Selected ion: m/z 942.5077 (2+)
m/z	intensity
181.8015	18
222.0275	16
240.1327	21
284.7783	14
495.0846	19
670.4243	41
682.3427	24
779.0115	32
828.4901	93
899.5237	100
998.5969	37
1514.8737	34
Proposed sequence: GTVIEEEQVAGTPLSVVR (toss-up)
Annotation:
b3-18	240.1327
y6	670.4243
y8	828.4901
y9	899.5237
y10	998.5969

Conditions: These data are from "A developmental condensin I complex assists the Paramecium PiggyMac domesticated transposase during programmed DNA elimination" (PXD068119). Organism: Paramecium tetraurelia. Digestion was done with trypsin. MS instrument: timsTOF Pro 2.